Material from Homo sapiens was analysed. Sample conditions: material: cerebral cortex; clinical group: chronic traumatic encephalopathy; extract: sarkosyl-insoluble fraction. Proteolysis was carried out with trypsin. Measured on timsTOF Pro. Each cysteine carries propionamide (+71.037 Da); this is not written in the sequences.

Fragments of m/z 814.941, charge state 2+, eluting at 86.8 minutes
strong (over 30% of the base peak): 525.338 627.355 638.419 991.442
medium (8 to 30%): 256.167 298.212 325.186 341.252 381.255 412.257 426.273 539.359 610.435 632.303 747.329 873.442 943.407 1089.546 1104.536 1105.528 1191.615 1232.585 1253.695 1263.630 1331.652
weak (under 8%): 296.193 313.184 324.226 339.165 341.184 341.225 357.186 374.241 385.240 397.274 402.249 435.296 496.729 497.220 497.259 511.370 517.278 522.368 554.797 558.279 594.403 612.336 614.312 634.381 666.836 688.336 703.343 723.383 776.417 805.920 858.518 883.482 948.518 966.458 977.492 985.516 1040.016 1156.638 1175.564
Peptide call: ALLVGALPFDDDNLR
Probability: 99%
PTMs: none
Elemental formula: C73H117N19O23
Bonds covered: 9 of 14
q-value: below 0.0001
Residues the ladder does not order: A1-L3, P8-F9, N13-R15
Explained peaks:
298.212 b3+
397.274 b4+
402.249 y3+
517.278 y4+
525.338 b6+
632.303 y5+
638.419 b7+
747.329 y6+
805.920 precursor-H2O++
991.442 y8+
1104.536 y9+
1175.564 y10+
1232.585 y11+
1331.652 y12+